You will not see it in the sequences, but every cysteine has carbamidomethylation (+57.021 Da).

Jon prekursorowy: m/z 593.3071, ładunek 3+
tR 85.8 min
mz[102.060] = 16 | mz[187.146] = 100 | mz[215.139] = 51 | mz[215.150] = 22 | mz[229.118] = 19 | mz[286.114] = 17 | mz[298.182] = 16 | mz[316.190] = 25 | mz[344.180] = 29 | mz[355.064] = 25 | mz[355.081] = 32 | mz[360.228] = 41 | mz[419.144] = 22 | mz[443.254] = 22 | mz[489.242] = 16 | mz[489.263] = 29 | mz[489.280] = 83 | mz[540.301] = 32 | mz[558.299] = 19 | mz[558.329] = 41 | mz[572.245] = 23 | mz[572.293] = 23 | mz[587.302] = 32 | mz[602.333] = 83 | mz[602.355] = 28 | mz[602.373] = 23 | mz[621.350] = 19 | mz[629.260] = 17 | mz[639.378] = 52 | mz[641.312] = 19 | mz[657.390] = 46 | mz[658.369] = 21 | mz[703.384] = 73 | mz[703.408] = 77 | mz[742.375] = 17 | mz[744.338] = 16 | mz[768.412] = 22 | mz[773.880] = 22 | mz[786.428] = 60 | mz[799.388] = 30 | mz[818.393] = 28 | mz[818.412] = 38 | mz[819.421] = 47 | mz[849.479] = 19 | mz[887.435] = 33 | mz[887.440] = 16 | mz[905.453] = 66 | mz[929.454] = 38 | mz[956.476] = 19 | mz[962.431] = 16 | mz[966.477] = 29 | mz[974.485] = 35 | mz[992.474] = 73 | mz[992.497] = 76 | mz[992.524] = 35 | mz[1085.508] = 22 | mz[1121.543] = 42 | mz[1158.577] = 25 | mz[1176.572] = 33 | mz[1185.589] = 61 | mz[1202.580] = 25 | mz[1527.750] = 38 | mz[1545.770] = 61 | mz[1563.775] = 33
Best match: TITLEVESSDTIENVK, high, 99%
Elemental formula: C75H128N18O31; Share of listed intensity explained: 51%; Cleavages seen: 10 of 15; Observed mass: 1776.899 Da; Residues the ladder does not order: T1-I2, L4-V6, N14-K16
Fragment ions:
| m/z | ion |
|---|---|
| 187.146 | a2 |
| 215.139 | b2 |
| 229.118 | EV internal |
| 298.182 | b3-H2O |
| 316.190 | b3 |
| 360.228 | y3 |
| 419.144 | ESSD internal |
| 443.254 | TLEV internal |
| 489.263 | y4 |
| 540.301 | b5-H2O |
| 587.302 | precursor-H2O+++ |
| 602.355 | y5 |
| 639.378 | b6-H2O |
| 657.390 | b6 |
| 703.408 | y6 |
| 768.412 | b7-H2O |
| 773.880 | y14-NH3++ |
| 786.428 | b7 |
| 818.412 | y7 |
| 887.440 | y8-H2O |
| 905.453 | y8 |
| 974.485 | y9-H2O |
| 992.497 | y9 |
| 1121.543 | y10 |
| 1158.577 | b11-H2O |
| 1176.572 | b11 |
| 1202.580 | y11-H2O |
| 1545.770 | y14-H2O |
| 1563.775 | y14 |

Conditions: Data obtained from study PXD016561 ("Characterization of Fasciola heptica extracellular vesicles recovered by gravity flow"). The sample originates from Fasciola hepatica. Sample details: material: extracellular vesicles from excretory-secretory products; time: adult stage, 5 h culture; extract: gravity flow dialysis isolation. Proteolytic enzyme: trypsin.